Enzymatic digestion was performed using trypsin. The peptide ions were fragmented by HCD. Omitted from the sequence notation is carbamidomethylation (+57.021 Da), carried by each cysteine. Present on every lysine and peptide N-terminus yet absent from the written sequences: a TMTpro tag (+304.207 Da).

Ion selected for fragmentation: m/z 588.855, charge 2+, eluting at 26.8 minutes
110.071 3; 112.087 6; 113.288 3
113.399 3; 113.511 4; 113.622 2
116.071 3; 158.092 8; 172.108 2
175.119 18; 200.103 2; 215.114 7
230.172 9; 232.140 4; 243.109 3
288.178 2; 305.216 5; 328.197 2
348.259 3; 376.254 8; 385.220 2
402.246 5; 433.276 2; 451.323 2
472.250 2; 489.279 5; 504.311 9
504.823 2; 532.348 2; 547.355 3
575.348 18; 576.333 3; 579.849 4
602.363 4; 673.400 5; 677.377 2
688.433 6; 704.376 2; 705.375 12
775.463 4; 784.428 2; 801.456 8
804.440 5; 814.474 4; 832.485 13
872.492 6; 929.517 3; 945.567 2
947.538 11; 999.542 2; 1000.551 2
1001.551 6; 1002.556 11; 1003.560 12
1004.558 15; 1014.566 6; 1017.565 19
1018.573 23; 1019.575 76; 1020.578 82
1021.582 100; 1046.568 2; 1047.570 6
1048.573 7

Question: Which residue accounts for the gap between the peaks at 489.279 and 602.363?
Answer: The match is leucine or isoleucine (L/I): gap 113.084, residue mass 113.084.

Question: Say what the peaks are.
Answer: 112.087 = immonium R-NH3; 158.092 = y1-NH3; 175.119 = y1; 215.114 = y2-NH3; 232.140 = y2; 305.216 = cleaved tag; 328.197 = y3-NH3; 348.259 = a1; 376.254 = b1; 385.220 = y4-NH3; 402.246 = y4; 472.250 = y5-NH3; 489.279 = y5; 504.311 = b2; 547.355 = a3; 575.348 = b3; 579.849 = precursor-H2O^2; 602.363 = y6; 673.400 = y7; 688.433 = b4; 775.463 = b5; 784.428 = y8-NH3; 801.456 = y8; 814.474 = b6-H2O; 832.485 = b6; 945.567 = b7

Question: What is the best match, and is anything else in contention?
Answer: AQALSGLGR
Reliability: 99%